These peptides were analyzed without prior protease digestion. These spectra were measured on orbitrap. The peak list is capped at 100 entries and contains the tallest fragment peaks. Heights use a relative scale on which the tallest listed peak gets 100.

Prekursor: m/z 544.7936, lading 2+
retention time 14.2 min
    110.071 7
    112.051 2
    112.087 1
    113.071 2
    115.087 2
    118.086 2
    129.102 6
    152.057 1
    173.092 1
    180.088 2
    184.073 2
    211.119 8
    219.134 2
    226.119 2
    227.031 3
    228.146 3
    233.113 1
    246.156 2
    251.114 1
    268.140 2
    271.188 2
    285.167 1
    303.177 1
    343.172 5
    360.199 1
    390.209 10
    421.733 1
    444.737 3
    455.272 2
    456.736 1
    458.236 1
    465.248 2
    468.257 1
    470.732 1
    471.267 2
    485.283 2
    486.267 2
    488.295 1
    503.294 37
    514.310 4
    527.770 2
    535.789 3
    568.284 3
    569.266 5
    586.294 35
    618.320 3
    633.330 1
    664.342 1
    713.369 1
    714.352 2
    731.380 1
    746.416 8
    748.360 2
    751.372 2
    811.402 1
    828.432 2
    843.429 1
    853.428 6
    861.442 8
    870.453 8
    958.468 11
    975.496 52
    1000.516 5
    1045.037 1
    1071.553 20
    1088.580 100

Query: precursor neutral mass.
1087.573 Da, where the mass equals 2 times (m/z − 1.00728).

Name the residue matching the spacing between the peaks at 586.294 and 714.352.
For a gap of 128.058, the match is glutamine (Q), with residue mass 128.059.

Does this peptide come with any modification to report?
No reportable modification.

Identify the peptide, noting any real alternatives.
ARDKDQRSL
Confidence: almost certain, 99%

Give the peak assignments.
112.087: immonium R-NH3, 211.119: b2-NH3, 219.134: y2, 228.146: b2, 343.172: b3, 470.732: b8-NH3++, 471.267: b4, 485.283: y4-H2O, 486.267: y4-NH3, 503.294: y4, 535.789: prec-H2O++, 568.284: b5-H2O, 569.266: b5-NH3, 586.294: b5, 618.320: y5, 714.352: b6, 746.416: y6, 843.429: y7-H2O, 853.428: b7-NH3, 861.442: y7, 870.453: b7, 1000.516: y8-NH3, 1088.580: prec

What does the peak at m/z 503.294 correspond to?
mz=503.294; ion=y4; description=the last 4 residues (QRSL), charge 1+

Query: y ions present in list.
y2, y4, y5, y6 and y7.

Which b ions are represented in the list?
b2, b3, b4, b5, b6 and b7.